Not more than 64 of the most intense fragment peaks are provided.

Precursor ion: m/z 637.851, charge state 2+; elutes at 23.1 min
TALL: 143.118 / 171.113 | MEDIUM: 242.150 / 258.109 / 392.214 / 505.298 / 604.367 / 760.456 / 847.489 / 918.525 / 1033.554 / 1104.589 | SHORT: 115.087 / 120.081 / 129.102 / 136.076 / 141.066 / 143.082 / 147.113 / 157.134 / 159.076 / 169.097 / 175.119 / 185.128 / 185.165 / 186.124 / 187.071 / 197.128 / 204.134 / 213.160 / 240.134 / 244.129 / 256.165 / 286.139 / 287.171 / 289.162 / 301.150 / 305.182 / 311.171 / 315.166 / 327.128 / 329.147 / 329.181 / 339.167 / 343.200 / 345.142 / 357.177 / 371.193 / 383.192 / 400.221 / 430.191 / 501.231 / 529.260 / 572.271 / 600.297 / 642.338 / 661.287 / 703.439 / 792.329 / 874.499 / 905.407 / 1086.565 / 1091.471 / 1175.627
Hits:
1. VAADASGVVLSTGK [0.99]
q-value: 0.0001; Protein: Cell division protein FtsK (MXAN_5187, Q1D1Y3); Position in protein: 289-302; Taxon: Myxococcus xanthus; Neutral mass: 1273.687 Da; Residues the ladder does not order: none
What each peak is: 171.113 (b2), 143.118 (a2), 847.489 (y9), 258.109 (internal AAD), 1104.589 (y12), 392.214 (y4), 760.456 (y8), 505.298 (y5), 918.525 (y10), 1033.554 (y11), 604.367 (y6), 242.150 (b3), 357.177 (b4), 305.182 (y3), 187.071 (internal AD), 329.147 (internal AADA), 1175.627 (y13), 143.082 (internal AA), 204.134 (y2), 159.076 (internal AS), 115.087 (internal AA-CO), 703.439 (y7), 129.102 (y1-H2O), 343.200 (internal SGVV), 186.124 (y2-H2O), 147.113 (y1), 244.129 (internal SGV), 572.271 (b7), 287.171 (y3-H2O), 185.165 (internal VL-CO), 256.165 (internal GVV), 339.167 (b4-H2O), 141.066 (internal AS-H2O), 345.142 (internal ADAS), 315.166 (internal ASGV), 213.160 (internal VL), 329.181 (a4)

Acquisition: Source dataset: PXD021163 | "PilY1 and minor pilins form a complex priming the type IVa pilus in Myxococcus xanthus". Organism of origin: Myxococcus xanthus DK 1622. Experimental condition: strain: DK1622 derivative. For digestion, trypsin was used. Acquisition instrument: Q Exactive.